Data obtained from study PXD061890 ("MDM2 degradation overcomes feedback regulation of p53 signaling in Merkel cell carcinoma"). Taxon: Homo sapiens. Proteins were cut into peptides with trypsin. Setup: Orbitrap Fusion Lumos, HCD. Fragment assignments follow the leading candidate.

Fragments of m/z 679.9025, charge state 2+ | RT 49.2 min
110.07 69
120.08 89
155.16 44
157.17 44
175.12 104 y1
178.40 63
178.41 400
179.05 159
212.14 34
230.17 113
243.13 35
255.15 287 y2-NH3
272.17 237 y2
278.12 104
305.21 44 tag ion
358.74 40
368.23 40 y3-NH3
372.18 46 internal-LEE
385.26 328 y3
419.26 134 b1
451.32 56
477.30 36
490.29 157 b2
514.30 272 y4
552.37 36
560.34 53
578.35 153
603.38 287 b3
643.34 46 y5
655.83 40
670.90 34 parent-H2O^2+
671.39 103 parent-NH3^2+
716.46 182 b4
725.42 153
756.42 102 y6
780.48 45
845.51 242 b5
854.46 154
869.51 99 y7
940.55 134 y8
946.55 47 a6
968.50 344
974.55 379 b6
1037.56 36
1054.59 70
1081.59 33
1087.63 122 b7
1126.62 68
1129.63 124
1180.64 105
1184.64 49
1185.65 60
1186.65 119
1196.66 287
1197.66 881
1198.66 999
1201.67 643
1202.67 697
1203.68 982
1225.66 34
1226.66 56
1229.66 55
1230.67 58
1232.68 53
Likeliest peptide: (+304.21)-NAILEELPR
Estimated probability: 99%
Modifications: a TMTpro tag on the N-terminus; Calculated monoisotopic mass: 1357.7890 Da; Precursor mass error: +1.1 ppm; Bonds covered: 8 of 8; Organism: Homo sapiens; Stretches of unproven order: none